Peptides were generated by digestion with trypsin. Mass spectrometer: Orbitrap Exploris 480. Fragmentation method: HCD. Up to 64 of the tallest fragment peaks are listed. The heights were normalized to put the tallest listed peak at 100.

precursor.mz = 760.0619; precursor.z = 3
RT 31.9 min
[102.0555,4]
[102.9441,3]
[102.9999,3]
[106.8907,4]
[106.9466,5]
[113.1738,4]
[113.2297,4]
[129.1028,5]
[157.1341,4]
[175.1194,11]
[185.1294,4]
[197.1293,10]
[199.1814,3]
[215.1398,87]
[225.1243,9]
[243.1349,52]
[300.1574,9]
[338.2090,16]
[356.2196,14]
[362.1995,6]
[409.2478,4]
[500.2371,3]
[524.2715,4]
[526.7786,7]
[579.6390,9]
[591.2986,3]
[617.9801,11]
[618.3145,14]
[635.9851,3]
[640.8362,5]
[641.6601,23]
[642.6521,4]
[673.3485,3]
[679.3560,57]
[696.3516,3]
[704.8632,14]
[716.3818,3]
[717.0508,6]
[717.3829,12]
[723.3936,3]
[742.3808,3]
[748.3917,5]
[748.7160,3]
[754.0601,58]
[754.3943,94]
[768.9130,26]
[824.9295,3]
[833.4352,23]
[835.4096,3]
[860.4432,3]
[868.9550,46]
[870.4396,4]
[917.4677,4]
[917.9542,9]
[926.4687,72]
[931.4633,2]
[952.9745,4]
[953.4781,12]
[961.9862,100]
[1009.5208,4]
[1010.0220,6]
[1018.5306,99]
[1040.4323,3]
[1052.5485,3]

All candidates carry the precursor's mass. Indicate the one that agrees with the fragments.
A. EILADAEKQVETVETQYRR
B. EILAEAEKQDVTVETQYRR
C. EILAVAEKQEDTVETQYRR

A, sequence EILADAEKQVETVETQYRR. Counting the matched b and y ions gives 16 for A, 10 for B and 10 for C.

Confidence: 0.99
Explained peaks: 102.0555 a1; 157.1341 internal LA-CO; 175.1194 y1; 185.1294 internal LA; 215.1398 a2; 225.1243 b2-H2O; 243.1349 b2; 300.1574 internal LAD; 338.2090 b3-H2O; 356.2196 b3; 362.1995 y5^2; 409.2478 b4-H2O; 524.2715 b5-H2O; 526.7786 y8^2; 591.2986 y9^2; 640.8362 y10^2; 641.6601 y16^3; 679.3560 y17^3; 696.3516 y11-NH3^2; 704.8632 y11^2; 717.0508 y18^3; 717.3829 y18^3 isotope; 723.3936 y5; 754.0601 parent-H2O^3; 754.3943 parent-NH3^3; 768.9130 y12^2; 824.9295 y13-NH3^2; 833.4352 y13^2; 835.4096 y6-NH3; 860.4432 y14-NH3^2; 868.9550 y14^2; 917.4677 y15-H2O^2; 917.9542 y15-NH3^2; 926.4687 y15^2; 952.9745 y16-H2O^2; 953.4781 y16-NH3^2; 961.9862 y16^2; 1009.5208 y17-H2O^2; 1010.0220 y17-NH3^2; 1018.5306 y17^2; 1052.5485 y8